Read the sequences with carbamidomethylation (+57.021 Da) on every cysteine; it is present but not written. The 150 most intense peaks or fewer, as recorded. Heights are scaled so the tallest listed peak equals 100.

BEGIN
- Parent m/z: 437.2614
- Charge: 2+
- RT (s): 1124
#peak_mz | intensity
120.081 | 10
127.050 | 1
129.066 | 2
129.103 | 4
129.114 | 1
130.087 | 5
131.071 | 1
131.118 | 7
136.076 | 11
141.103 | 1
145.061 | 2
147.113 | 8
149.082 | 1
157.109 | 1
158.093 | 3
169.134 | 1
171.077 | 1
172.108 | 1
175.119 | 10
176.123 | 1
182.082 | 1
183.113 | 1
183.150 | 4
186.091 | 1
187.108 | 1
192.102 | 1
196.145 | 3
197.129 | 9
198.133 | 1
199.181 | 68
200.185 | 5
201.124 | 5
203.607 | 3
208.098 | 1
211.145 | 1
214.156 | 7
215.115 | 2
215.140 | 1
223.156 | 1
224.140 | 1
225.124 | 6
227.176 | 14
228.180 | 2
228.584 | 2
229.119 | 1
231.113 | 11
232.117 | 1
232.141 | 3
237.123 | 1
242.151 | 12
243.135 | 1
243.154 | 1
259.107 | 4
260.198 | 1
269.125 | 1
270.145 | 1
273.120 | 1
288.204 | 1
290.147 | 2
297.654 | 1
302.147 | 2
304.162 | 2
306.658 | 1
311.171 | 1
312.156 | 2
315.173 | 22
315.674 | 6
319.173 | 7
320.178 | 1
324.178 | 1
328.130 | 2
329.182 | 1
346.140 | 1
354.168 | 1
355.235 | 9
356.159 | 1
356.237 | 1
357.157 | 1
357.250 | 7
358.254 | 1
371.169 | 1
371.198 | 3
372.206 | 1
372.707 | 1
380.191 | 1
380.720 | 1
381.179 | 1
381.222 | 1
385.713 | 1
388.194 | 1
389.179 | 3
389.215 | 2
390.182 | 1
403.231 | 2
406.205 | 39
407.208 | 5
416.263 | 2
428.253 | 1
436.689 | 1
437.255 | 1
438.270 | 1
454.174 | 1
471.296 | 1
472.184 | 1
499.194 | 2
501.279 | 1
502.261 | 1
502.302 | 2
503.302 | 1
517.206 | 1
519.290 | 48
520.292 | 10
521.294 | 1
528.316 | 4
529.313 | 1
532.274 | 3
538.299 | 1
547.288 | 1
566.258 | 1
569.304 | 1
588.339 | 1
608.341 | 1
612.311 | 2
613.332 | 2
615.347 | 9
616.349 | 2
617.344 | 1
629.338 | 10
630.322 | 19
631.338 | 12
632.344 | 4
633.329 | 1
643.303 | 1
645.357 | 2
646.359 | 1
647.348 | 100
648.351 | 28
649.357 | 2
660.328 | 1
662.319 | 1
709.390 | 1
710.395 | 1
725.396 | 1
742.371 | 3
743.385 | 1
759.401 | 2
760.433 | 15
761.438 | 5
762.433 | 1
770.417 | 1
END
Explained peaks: 175.119 y1 +R; 232.141 y2 +G; 319.173 y3 +S; 406.205 y4 +S; 203.607 y4^2+; 519.290 y5 +I; 647.348 y6 +Q; 324.178 y6^2+; 760.433 y7 +I; 380.720 y7^2+; 227.176 b2 +II; 355.235 b3 +Q; 157.109 y1-H2O; 158.093 y1-NH3; 215.115 y2-NH3; 302.147 y3-NH3; 388.194 y4-H2O; 389.179 y4-NH3; 501.279 y5-H2O; 502.261 y5-NH3; 629.338 y6-H2O; 630.322 y6-NH3; 315.173 y6-H2O^2+; 372.206 y7-NH3^2+; 199.181 a2; 428.253 p-H2O^2+; 127.050 SG-H2O internal; 145.061 SG internal; 183.113 IS-H2O internal; 201.124 IS internal; 214.156 IQ-CO internal; 242.151 IQ internal; 311.171 QIS-H2O internal; 329.182 QIS internal; 129.114 imm R; 176.123 y1 isotope; 200.185 a2 isotope; 228.180 b2 isotope; 243.154 IQ internal isotope; 315.674 y6-H2O^2+ isotope; 320.178 y3 isotope; 356.237 b3 isotope; 372.707 y7-NH3^2+ isotope; 381.222 y7^2+ isotope; 390.182 y4-NH3 isotope; 407.208 y4 isotope; 520.292 y5 isotope; 521.294 y5 2nd isotope; 648.351 y6 isotope; 649.357 y6 2nd isotope; 761.438 y7 isotope
Hits:
1. IIQISSGR [99%]
PTMs: none
Error: +0.3 ppm
Cleavages seen: 7 of 7
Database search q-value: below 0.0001
Source protein: Synaptopodin-2 (SYNPO2, Q9UMS6)
Residues: 259-266
Taxon: Homo sapiens
Neutral mass: 872.508 Da

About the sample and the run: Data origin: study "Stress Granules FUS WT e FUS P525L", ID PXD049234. Taxon: Homo sapiens. Sample details: material: stress granule immunoprecipitate; genotype: FUS wild type; treatment: anti-GFP pull-down (GFP-G3BP1); stress: sodium arsenite 0.5 mM. For digestion, trypsin was used. Precursors were fragmented using HCD; instrument: Orbitrap Exploris 480.